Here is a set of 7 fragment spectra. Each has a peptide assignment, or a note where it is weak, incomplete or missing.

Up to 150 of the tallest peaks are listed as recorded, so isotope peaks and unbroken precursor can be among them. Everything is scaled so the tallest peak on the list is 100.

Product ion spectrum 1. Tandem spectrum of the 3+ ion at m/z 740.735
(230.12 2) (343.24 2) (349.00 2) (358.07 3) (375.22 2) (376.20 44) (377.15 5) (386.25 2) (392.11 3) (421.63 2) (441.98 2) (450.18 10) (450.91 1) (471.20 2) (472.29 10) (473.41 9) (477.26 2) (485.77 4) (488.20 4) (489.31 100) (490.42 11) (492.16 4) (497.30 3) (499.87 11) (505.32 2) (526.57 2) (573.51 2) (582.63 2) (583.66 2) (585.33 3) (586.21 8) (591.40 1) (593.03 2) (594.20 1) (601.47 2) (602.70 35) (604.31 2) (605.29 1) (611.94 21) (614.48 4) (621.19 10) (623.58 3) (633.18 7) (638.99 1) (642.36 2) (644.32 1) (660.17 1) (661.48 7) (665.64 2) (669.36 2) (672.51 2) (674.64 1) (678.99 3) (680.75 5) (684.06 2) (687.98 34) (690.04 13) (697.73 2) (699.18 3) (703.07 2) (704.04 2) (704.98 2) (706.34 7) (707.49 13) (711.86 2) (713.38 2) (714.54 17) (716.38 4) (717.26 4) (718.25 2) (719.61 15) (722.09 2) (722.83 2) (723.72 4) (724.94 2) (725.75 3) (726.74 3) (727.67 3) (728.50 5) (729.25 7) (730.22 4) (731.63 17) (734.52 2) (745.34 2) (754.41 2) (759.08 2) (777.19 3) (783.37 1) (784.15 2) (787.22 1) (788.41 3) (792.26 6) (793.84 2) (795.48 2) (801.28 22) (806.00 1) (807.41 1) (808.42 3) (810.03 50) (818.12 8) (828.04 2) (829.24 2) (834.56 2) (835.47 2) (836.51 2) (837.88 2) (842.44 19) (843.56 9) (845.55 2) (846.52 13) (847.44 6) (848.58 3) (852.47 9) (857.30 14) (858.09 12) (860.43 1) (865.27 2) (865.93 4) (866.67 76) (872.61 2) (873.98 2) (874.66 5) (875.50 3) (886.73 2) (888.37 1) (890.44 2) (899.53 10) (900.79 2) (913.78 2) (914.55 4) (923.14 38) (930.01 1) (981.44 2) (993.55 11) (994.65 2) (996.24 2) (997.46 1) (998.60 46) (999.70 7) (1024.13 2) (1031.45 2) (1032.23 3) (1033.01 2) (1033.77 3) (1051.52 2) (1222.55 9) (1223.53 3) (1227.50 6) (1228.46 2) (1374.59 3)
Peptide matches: no reliable match

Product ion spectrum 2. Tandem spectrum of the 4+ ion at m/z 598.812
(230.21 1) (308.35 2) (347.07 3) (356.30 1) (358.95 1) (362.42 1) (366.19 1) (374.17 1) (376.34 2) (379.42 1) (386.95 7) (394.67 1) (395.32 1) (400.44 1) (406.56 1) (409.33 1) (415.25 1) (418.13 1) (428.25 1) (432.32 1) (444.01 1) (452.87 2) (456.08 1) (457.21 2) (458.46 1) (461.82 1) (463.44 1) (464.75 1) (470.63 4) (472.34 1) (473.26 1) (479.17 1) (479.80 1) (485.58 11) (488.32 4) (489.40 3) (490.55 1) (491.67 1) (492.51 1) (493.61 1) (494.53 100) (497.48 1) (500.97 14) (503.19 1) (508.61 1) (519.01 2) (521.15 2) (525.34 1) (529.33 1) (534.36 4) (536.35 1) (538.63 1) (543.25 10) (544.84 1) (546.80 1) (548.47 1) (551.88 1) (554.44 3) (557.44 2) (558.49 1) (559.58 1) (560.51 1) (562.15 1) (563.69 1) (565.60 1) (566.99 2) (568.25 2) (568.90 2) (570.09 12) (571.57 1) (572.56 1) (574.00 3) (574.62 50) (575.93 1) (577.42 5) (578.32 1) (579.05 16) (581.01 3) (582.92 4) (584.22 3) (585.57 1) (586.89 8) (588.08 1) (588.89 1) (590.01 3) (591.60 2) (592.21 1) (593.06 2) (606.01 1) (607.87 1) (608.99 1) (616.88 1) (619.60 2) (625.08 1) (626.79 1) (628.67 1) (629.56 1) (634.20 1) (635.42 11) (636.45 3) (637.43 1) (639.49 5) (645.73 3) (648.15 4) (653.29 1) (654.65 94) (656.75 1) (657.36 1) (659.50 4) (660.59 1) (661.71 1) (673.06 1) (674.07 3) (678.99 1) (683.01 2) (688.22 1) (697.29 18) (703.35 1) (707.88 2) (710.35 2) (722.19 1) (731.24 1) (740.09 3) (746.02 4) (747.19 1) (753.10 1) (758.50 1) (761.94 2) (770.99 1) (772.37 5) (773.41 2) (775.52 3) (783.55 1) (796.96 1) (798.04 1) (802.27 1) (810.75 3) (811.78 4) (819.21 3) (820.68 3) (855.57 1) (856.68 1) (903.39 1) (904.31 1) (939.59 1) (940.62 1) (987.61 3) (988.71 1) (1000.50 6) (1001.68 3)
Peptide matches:
1. (+229.16)-EK(+229.16)TST(+79.97)PPLPMHFNAQR: 0.65
2. (+229.16)-EK(+229.16)T(+79.97)STPPLPMHFNAQR: 0.25
3. (+229.16)-EK(+229.16)TS(+79.97)TPPLPMHFNAQR: 0.10
Positional isomers that this scan does not fully resolve.
Taxon: Saccharomyces cerevisiae
Fragment ions (top candidate): 488.32: y4, 494.53: b5-H3PO4++, 500.97: y8++, 543.25: b5++ or b6-H3PO4++, 574.62: precursor-H3PO4++++, 635.42: y5, 636.45: y5 isotope, 648.15: b8-H3PO4++, 654.65: y11++, 697.29: b8++, 772.37: y6, 773.41: y6 isotope, 987.61: b5-H3PO4, 988.71: b5-H3PO4 isotope, 1000.50: y8, 1001.68: y8 isotope

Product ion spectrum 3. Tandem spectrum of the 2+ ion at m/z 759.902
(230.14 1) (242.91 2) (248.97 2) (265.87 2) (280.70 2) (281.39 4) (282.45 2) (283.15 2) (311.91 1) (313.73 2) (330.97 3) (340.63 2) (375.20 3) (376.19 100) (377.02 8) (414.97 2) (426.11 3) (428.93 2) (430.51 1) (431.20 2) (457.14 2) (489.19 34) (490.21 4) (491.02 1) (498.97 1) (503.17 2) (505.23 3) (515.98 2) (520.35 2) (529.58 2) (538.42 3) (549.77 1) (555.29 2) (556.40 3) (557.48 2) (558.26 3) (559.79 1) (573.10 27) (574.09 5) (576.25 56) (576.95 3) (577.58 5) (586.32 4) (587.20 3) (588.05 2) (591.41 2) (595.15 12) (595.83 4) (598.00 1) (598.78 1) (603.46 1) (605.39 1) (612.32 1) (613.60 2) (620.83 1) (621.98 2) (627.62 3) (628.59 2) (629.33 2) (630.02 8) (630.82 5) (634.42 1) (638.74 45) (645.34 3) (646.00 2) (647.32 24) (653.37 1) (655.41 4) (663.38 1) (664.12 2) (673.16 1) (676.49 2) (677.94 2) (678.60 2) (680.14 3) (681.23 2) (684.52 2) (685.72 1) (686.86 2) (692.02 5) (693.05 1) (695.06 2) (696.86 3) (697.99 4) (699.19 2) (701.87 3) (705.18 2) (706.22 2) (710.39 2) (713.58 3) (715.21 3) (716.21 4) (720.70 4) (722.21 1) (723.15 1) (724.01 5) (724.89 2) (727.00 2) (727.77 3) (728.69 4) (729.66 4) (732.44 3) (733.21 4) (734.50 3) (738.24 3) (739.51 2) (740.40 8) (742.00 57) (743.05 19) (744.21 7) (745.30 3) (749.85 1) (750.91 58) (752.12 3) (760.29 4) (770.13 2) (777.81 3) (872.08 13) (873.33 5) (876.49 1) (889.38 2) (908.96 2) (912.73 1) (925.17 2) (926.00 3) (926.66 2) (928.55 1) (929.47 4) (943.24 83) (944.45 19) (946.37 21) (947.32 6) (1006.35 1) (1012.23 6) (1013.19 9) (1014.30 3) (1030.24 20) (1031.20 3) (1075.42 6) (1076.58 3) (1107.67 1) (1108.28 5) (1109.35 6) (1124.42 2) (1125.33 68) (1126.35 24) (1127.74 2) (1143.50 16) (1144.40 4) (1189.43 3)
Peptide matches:
1. (+229.16)-RSSSES(+79.97)SIK(+229.16): 0.80
Fragment ions: 376.19: y1, 377.02: y1 isotope, 489.19: y2, 490.21: y2 isotope, 576.25: y3, 630.02: b4-NH3, 645.34: y4-H3PO4, 647.32: b4, 750.91: precursor-H2O++, 872.08: y5, 943.24: b6, 1012.23: b7-H2O, 1013.19: b7-NH3, 1014.30: b7-NH3 isotope, 1030.24: b7, 1031.20: b7 isotope, 1125.33: b8-H2O, 1143.50: b8, 1144.40: b8 isotope

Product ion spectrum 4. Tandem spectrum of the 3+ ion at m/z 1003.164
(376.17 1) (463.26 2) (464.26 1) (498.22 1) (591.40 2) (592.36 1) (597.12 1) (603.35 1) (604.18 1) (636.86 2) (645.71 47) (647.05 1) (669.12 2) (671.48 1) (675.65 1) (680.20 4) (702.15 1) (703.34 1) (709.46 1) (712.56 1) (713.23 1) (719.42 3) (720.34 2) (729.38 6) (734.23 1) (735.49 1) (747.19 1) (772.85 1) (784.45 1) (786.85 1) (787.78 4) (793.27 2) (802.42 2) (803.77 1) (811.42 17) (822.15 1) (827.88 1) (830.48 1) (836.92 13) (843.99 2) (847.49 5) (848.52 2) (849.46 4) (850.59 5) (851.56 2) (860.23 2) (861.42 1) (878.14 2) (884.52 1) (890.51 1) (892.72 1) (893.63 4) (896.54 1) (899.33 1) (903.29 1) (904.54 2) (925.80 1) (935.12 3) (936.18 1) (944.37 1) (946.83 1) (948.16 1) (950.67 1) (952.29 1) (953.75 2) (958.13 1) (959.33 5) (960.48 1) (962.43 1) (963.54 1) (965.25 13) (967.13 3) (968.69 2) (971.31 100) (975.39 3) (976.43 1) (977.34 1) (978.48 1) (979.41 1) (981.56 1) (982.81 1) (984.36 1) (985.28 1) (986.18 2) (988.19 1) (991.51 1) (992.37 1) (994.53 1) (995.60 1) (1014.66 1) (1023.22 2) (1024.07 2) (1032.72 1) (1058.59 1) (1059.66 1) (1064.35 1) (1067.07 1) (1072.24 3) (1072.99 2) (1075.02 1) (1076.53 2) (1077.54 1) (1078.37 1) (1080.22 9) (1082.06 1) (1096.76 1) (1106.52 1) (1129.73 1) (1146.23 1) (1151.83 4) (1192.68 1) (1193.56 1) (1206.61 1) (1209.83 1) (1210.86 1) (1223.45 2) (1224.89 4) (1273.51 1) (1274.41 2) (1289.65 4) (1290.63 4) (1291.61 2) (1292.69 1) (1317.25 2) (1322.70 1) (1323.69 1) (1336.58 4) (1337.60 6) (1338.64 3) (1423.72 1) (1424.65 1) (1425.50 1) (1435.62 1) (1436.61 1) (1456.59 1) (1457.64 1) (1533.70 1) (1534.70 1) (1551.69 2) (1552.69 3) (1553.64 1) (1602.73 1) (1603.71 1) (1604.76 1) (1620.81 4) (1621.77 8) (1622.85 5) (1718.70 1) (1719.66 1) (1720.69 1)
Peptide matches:
1. (+229.16)-SVSDELDTFLSQS(+79.97)PPTFQQQSK(+229.16): 0.95
Share of listed intensity explained: 19%
Taxon: Saccharomyces cerevisiae
Order not fixed by the main ion series: S1-D7, T8-F9, S11-S13, P14-F17, S21-K22
Fragment ions: 463.26: y2, 464.26: y2 isotope, 645.71: y9++, 719.42: y4, 720.34: y4 isotope, 843.99: y13-H3PO4++, 847.49: y5, 848.52: y5 isotope, 975.39: b7, 976.43: b7 isotope, 1223.45: b9, 1289.65: y9, 1336.58: b10, 1620.81: b13-H3PO4

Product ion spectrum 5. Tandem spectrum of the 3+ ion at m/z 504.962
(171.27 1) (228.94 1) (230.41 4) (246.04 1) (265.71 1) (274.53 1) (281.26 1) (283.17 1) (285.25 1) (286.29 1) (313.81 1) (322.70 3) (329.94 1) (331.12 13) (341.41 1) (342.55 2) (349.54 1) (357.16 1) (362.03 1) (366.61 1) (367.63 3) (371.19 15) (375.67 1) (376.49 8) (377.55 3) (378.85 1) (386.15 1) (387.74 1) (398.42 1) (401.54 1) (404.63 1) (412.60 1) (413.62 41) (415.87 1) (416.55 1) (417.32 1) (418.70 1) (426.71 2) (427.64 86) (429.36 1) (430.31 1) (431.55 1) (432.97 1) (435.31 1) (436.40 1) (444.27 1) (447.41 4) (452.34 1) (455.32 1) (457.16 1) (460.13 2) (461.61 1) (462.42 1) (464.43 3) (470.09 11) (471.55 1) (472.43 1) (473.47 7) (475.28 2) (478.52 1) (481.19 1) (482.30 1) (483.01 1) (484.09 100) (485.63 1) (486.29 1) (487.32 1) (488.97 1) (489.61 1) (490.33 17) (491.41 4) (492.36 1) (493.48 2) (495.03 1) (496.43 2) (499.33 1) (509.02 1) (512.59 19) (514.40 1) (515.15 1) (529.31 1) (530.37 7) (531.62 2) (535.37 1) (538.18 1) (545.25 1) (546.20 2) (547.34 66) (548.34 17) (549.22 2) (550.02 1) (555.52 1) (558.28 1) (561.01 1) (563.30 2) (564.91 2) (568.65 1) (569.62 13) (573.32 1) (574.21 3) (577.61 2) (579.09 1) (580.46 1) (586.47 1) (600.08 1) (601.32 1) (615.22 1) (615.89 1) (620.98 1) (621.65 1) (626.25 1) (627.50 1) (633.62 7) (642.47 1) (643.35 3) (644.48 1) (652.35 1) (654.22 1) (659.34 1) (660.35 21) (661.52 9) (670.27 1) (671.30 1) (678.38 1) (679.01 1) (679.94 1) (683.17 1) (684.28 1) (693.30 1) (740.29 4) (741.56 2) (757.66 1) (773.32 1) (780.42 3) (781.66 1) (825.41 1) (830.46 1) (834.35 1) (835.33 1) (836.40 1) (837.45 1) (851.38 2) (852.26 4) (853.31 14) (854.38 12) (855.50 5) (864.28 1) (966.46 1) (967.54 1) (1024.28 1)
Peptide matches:
1. (+229.16)-TT(+79.97)WRLGLK(+229.16): 0.60
2. (+229.16)-T(+79.97)TWRLGLK(+229.16): 0.20
Positional isomers that this scan does not fully resolve.
Fragment ions (top candidate): 331.12: b1, 376.49: y1, 427.64: b4++, 475.28: b5-H2O++, 484.09: b5++ or a2, 512.59: b6++ or b2, 569.62: b7++

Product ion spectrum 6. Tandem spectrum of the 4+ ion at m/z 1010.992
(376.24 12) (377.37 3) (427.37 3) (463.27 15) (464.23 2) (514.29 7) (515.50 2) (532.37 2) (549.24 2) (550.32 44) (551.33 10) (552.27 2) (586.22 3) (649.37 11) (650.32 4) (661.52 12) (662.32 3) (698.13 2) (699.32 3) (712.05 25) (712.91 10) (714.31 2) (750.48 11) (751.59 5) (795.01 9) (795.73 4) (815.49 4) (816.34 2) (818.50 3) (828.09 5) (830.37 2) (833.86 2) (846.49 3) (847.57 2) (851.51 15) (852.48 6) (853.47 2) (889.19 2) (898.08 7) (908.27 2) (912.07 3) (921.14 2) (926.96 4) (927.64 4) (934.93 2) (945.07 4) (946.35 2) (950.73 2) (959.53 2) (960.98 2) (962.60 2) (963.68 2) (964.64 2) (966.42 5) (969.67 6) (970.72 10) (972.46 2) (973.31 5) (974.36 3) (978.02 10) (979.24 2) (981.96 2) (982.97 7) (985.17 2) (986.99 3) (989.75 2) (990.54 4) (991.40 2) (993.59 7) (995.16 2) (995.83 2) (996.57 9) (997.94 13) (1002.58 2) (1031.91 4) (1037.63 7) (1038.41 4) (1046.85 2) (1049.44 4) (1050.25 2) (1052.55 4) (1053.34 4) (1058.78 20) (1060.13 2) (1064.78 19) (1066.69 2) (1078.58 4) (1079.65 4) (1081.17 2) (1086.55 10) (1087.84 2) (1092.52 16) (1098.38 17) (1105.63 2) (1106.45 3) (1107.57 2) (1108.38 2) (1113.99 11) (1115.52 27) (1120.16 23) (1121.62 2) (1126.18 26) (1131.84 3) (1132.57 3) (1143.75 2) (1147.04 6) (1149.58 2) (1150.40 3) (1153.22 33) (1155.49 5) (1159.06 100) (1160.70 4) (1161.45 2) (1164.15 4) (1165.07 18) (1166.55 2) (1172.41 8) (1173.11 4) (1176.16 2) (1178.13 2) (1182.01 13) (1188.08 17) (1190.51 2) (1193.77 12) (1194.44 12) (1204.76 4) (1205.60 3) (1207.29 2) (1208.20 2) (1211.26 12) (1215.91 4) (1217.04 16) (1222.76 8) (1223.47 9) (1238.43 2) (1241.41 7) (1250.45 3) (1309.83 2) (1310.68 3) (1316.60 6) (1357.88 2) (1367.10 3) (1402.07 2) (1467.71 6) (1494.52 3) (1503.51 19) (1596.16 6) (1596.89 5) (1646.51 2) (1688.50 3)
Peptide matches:
1. (+229.16)-ASSLDDFISRTPSPSSSALNSS(+79.97)NTSNAWTTVSSK(+229.16): 0.15
2. (+229.16)-ASSLDDFISRTPS(+79.97)PSSSALNSSNTSNAWTTVSSK(+229.16): 0.15
3. (+229.16)-ASSLDDFISRTPSPSSSALNS(+79.97)SNTSNAWTTVSSK(+229.16): 0.15
4. (+229.16)-ASSLDDFISRTPSPSSSALNSSNT(+79.97)SNAWTTVSSK(+229.16): 0.15
Positional isomers that this scan does not fully resolve.
Fragment ions (top candidate): 376.24: y1, 377.37: y1 isotope, 463.27: y2, 464.23: y2 isotope, 550.32: y3, 551.33: y3 isotope, 649.37: y4, 650.32: y4 isotope, 661.52: b10++, 712.05: b11++, 750.48: y5, 751.59: y5 isotope, 818.50: b6, 851.51: y6, 1037.63: y7, 1078.58: b8, 1126.18: y19++, 1222.76: y9

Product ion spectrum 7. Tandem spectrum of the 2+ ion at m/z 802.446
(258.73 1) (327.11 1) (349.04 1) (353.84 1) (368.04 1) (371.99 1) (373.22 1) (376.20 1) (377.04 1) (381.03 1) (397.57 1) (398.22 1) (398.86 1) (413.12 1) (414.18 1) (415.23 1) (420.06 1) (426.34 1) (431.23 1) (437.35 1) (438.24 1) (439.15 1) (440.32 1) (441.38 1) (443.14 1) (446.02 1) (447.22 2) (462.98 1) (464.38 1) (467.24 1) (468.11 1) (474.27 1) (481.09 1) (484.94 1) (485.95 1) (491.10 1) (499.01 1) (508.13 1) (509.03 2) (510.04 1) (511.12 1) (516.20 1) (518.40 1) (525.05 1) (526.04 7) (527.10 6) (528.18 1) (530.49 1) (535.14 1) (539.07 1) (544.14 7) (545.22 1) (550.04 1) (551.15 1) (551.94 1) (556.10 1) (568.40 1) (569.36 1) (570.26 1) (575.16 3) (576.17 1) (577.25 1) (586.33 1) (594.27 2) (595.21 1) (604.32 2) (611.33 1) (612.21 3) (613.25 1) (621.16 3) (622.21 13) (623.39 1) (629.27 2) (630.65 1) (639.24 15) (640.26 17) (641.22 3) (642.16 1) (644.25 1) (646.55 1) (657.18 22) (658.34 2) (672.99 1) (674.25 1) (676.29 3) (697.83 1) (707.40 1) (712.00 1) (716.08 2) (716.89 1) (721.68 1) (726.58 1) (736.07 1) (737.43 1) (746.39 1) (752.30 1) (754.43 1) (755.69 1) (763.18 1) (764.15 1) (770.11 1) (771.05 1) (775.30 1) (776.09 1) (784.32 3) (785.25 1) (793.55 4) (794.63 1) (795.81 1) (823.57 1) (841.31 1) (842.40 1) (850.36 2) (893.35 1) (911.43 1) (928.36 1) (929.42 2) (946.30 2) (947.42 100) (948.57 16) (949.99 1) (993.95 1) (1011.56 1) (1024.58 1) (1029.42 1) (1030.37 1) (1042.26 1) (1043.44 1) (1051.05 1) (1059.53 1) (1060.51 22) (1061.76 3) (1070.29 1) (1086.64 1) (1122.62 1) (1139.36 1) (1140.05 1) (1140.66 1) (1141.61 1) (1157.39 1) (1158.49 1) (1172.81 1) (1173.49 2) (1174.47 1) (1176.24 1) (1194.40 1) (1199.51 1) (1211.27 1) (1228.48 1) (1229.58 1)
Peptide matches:
1. (+229.16)-SNLLS(+79.97)RFTK(+229.16): 0.40
2. (+229.16)-SNILAT(+79.97)AFTK(+229.16): 0.15
More than one peptide fits the precursor and some of the fragments.
Fragment ions (top candidate): 526.04: b3-H2O, 544.14: b3, 545.22: b3 isotope, 639.24: b4-H2O, 640.26: b4-NH3, 641.22: b4-NH3 isotope, 657.18: b4, 658.34: b4 isotope, 793.55: precursor-H2O++, 947.42: y5, 948.57: y5 isotope, 1060.51: y6

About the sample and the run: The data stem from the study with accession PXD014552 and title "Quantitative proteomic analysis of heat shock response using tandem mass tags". The sample was prepared from Saccharomyces cerevisiae. Fragment m/z values are accurate only to about 0.5.